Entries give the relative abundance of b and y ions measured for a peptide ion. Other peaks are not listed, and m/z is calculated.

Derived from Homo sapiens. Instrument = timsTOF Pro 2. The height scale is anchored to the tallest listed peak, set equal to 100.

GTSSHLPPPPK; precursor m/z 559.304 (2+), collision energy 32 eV
- 971.495 / 48 b(10)
- 777.389 / 23 b(8)
- 680.336 / 53 b(7)
- 583.283 / 22 b(6)
- 535.324 / 100 y(5)
- 470.199 / 43 b(5)
- 438.271 / 87 y(4)
- 341.218 / 24 y(3)
- 244.166 / 31 y(2)

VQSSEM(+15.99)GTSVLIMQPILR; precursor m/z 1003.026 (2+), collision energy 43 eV
- 1248.614 / 27 b(12)
- 923.378 / 40 b(9)
- 870.523 / 70 y(7)
- 757.439 / 30 y(6)
- 735.298 / 47 b(7)
- 626.398 / 38 y(5)
- 498.340 / 51 y(4)
- 401.287 / 51 y(3)
- 288.203 / 56 y(2)
- 228.134 / 100 b(2)

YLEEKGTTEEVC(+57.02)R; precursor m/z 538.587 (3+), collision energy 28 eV
- 951.420 / 46 y(8)
- 793.351 / 41 y(6)
- 725.846 / 21 y(12)²⁺
- 692.303 / 45 y(5)
- 669.304 / 33 y(11)²⁺
- 604.782 / 9 y(10)²⁺
- 590.772 / 30 b(10)²⁺
- 563.261 / 8 y(4)
- 540.261 / 100 y(9)²⁺
- 434.218 / 66 y(3)
- 335.150 / 36 y(2)

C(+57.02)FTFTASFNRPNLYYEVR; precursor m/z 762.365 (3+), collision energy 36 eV
- 1063.029 / 48 y(17)²⁺
- 1053.536 / 38 y(8)
- 989.495 / 80 y(16)²⁺
- 938.971 / 31 y(15)²⁺
- 865.436 / 69 y(14)²⁺
- 842.441 / 19 y(6)
- 815.339 / 18 b(7)
- 814.913 / 56 y(13)²⁺
- 779.394 / 23 y(12)²⁺
- 735.878 / 35 y(11)²⁺
- 729.357 / 14 y(5)
- 728.307 / 28 b(6)
- 662.344 / 30 y(10)²⁺
- 657.270 / 32 b(5)
- 605.322 / 6 y(9)²⁺
- 566.293 / 8 y(4)
- 556.222 / 31 b(4)
- 527.272 / 12 y(8)²⁺
- 409.154 / 68 b(3)
- 308.106 / 100 b(2)
- 274.187 / 59 y(2)

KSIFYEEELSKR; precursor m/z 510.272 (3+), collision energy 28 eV
- 1053.521 / 73 y(8)
- 890.458 / 50 y(7)
- 768.393 / 31 b(6)
- 761.415 / 14 y(6)
- 657.340 / 56 y(10)²⁺
- 639.350 / 14 b(5)
- 632.373 / 36 y(5)
- 600.798 / 59 y(9)²⁺
- 527.264 / 100 y(8)²⁺
- 503.330 / 66 y(4)
- 445.733 / 47 y(7)²⁺
- 390.246 / 73 y(3)

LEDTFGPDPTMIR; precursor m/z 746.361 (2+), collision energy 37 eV
- 1249.588 / 17 y(11)
- 1134.561 / 3 y(10)
- 1033.514 / 20 y(9)
- 972.431 / 7 b(9)
- 886.445 / 60 y(8)
- 829.424 / 29 y(7)
- 760.351 / 7 b(7)
- 732.371 / 3 y(6)
- 663.298 / 3 b(6)
- 617.344 / 100 y(5)
- 606.277 / 49 b(5)
- 520.291 / 6 y(4)
- 459.209 / 25 b(4)
- 419.243 / 13 y(3)
- 358.161 / 13 b(3)
- 288.203 / 26 y(2)
- 243.134 / 9 b(2)

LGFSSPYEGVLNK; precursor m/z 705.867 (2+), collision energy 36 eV
- 1297.642 / 13 y(12)
- 1093.552 / 71 y(10)
- 1037.494 / 14 b(10)
- 1006.520 / 83 y(9)
- 919.488 / 100 y(8)
- 659.372 / 39 y(6)
- 530.330 / 81 y(5)
- 492.245 / 27 b(5)
- 374.240 / 16 y(3)
- 261.156 / 52 y(2)

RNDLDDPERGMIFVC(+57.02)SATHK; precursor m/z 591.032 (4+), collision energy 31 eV
- 955.412 / 10 b(8)
- 949.456 / 25 y(8)
- 931.930 / 25 y(16)²⁺
- 909.917 / 11 b(15)²⁺
- 829.901 / 25 b(14)²⁺
- 816.903 / 18 y(14)²⁺
- 802.388 / 27 y(7)
- 780.367 / 35 b(13)²⁺
- 768.377 / 18 y(13)²⁺
- 729.316 / 100 b(6)
- 706.833 / 26 b(12)²⁺
- 703.319 / 38 y(6)
- 650.291 / 44 b(11)²⁺
- 614.289 / 31 b(5)
- 584.771 / 9 b(10)²⁺
- 543.289 / 35 y(5)
- 499.262 / 28 b(4)
- 456.257 / 15 y(4)
- 401.697 / 20 y(7)²⁺
- 386.178 / 41 b(3)
- 352.163 / 24 y(6)²⁺
- 307.648 / 19 b(5)²⁺
- 284.172 / 27 y(2)

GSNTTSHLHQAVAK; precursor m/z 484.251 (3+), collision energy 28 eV
- 766.457 / 69 y(7)
- 653.847 / 40 y(12)²⁺
- 653.373 / 88 y(6)
- 596.825 / 9 y(11)²⁺
- 567.768 / 21 b(11)²⁺
- 546.301 / 61 y(10)²⁺
- 495.778 / 80 y(9)²⁺
- 452.262 / 44 y(8)²⁺
- 388.255 / 30 y(4)
- 383.732 / 100 y(7)²⁺
- 327.190 / 44 y(6)²⁺